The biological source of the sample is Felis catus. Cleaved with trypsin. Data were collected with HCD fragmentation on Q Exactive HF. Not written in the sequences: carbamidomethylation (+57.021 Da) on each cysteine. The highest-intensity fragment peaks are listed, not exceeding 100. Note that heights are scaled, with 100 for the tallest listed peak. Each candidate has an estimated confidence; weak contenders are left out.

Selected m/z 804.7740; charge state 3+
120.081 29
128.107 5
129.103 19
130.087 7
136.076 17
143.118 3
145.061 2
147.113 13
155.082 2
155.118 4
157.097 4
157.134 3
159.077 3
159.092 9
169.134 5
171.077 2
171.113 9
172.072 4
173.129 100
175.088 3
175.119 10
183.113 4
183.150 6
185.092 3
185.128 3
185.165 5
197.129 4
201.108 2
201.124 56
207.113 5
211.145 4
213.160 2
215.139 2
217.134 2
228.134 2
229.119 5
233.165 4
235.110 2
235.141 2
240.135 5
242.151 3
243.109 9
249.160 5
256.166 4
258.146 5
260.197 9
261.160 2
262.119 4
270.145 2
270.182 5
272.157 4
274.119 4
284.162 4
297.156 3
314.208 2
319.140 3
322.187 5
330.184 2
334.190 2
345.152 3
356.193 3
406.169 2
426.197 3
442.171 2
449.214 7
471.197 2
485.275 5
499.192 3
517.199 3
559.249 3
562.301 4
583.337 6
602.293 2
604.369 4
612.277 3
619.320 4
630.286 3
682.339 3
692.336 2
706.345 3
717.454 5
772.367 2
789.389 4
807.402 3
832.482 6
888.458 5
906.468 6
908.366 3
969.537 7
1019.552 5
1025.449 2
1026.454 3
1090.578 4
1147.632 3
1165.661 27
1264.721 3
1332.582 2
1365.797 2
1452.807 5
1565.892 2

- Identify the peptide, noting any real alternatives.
  TVIGSFNGALSTVPVHDLGSTVIK
Conf.: 99%
Next best: none

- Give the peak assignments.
  120.08 is imm(F); 129.10 is y1-H2O; 130.09 is y1-NH3; 143.12 is internal IG-CO; 145.06 is internal GS; 147.11 is y1; 157.13 is internal AL-CO; 169.13 is internal VP-CO; 171.11 is internal IG; 172.07 is internal NG; 173.13 is a2; 183.11 is b2-H2O; 185.13 is internal AL; 185.17 is internal VI-CO; 197.13 is internal VP; 201.12 is b2; 207.11 is internal SF-CO; 213.16 is internal VI; 229.12 is internal DL; 235.11 is internal SF; 240.14 is internal IGS-H2O; 242.15 is internal GAL; 243.11 is internal NGA; 258.15 is internal IGS; 260.20 is y2; 262.12 is internal FN; 270.18 is internal VIG; 314.21 is b3; 319.14 is internal FNG; 334.19 is internal PVH; 356.19 is internal NGAL; 449.21 is internal PVHD; 485.28 is y9²⁺; 562.30 is internal PVHDL; 583.34 is y11²⁺; 604.37 is y6; 619.32 is internal PVHDLG; 717.45 is y7; 832.48 is y8; 969.54 is y9; 1165.66 is y11; 1264.72 is y12; 1452.81 is y14; 1565.89 is y15

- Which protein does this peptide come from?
  Acetyl-CoA acetyltransferase 2 (HMGCLL1, A0ABI7Z4M2), residues 135 to 158.

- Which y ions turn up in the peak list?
  y1, y2, y6, y7, y8, y9, y11, y12, y14 and y15.

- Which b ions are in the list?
  b2 and b3.